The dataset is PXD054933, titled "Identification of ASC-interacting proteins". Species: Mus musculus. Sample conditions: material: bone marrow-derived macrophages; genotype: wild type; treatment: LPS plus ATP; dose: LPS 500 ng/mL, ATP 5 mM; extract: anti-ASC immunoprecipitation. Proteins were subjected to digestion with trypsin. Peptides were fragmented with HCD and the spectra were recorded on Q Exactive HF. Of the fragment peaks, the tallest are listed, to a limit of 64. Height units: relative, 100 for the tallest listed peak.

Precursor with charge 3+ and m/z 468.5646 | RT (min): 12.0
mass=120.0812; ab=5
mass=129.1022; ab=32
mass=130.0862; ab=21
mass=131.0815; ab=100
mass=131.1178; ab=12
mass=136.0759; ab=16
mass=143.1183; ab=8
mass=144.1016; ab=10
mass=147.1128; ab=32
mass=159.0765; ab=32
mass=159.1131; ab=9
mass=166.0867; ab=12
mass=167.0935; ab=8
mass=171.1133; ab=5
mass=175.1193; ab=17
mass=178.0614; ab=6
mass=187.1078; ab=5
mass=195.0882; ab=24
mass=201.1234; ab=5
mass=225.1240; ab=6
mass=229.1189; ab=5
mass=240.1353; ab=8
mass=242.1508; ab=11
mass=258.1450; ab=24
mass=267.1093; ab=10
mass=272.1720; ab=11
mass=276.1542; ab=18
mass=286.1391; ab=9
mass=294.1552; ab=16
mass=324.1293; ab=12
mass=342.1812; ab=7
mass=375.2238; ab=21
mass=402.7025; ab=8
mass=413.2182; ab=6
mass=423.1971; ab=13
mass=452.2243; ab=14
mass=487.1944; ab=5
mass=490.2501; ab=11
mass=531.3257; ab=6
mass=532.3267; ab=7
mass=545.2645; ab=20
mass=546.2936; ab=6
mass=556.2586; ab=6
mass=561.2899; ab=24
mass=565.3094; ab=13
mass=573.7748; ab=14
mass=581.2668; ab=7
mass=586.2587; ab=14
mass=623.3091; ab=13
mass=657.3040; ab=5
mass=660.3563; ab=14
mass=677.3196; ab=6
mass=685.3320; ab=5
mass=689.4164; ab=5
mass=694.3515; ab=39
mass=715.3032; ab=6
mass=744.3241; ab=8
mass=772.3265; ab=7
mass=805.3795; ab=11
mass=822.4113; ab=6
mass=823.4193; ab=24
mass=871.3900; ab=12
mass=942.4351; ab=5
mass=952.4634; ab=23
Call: SAVGHEYVADVEK (confidence 99%)
Modifications: none; Calculated monoisotopic mass: 1402.6729 Da; Mass error: -0.6 ppm; Explained intensity: 68%; Bonds covered: 11 of 12; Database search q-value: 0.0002; Protein: Hematopoietic lineage cell-specific protein (Hcls1, P49710); Position in protein: 97-109
Peak annotations: 129.1022 (y(1)-H2O); 130.0862 (y(1)-NH3); 131.0815 (a(2)); 136.0759 (immonium Y); 143.1183 (int(AV-CO)); 147.1128 (y(1)); 159.0765 (b(2)); 167.0935 (int(GH-CO)); 171.1133 (int(AV)); 195.0882 (int(GH)); 201.1234 (int(VE-CO)); 229.1189 (int(VE)); 240.1353 (b(3)-H2O); 258.1450 (b(3)); 267.1093 (int(HE)); 276.1542 (y(2)); 286.1391 (int(VAD)); 294.1552 (int(VGH)); 324.1293 (int(GHE)); 375.2238 (y(3)); 423.1971 (int(VGHE)); 452.2243 (b(5)); 487.1944 (int(GHEY)); 490.2501 (y(4)); 545.2645 (y(9)++); 561.2899 (y(5)); 573.7748 (y(10)++); 581.2668 (b(6)); 623.3091 (y(11)++); 660.3563 (y(6)); 744.3241 (b(7)); 823.4193 (y(7)); 952.4634 (y(8))